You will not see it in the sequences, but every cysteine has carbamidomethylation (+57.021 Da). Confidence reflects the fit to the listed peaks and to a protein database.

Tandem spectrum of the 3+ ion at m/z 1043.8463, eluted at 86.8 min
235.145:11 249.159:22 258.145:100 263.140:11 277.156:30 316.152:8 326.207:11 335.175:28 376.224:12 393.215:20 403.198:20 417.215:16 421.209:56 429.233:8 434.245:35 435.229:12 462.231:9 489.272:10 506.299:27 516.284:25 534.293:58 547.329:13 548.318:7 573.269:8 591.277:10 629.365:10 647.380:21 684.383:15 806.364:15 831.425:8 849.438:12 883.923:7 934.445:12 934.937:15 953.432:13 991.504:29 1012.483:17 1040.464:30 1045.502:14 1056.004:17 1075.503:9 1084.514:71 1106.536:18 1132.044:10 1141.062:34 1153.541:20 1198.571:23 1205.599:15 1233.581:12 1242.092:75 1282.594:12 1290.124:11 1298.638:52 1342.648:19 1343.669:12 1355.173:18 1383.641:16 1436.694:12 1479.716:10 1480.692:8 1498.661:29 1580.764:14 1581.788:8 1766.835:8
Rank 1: SAVYLLSDLGSGVTGETHHVDSGYHIVGMK
Estimated probability: 0.99
Lower-ranked matches: none found
Molecular formula: C137H213N37O45S; Share of listed intensity explained: 80%; Cleavages seen: 21 of 29; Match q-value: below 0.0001; Neutral mass: 3128.517 Da; Order not fixed by the main ion series: S1-V3, G12-V13, G15-E16, S22-Y24, G28-K30
Ion assignments: internal VY-28 = 235.15; internal YL-28 = 249.16; b3 = 258.15; internal VY = 263.14; internal YL = 277.16; internal LSD = 316.15; y3 = 335.18; internal VYL = 376.22; a4 = 393.22; b4-18 = 403.20; y4-17 = 417.22; b4 = 421.21; internal LLSD = 429.23; y4 = 434.25; a5 = 506.30; b5-18 = 516.28; b5 = 534.29; y5 = 547.33; b6-18 = 629.37; b6 = 647.38; y6 = 684.38; b8-18 = 831.43; b8 = 849.44; y16^2 = 883.92; y17^2 = 934.45; y9 = 991.50; y19^2 = 1012.48; y20^2 = 1056.00; y21-18^2 = 1075.50; y21^2 = 1084.51; y10 = 1106.54; y22-18^2 = 1132.04; y22^2 = 1141.06; y23^2 = 1198.57; y11 = 1205.60; y24-17^2 = 1233.58; y24^2 = 1242.09; y25-17^2 = 1290.12; y25^2 = 1298.64; y12 = 1342.65; y26^2 = 1355.17; y27^2 = 1436.69; y13 = 1479.72; y14 = 1580.76; y16 = 1766.84

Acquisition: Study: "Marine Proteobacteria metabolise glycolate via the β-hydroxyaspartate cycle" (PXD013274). Biological source: Paracoccus denitrificans PD1222. Recorded for this sample: strain: PD1222; material: cells; time: mid-exponential phase; extract: SDS lysate, tryptic peptides (SP3). The digesting enzyme was trypsin. The mass spectrometer was Q Exactive.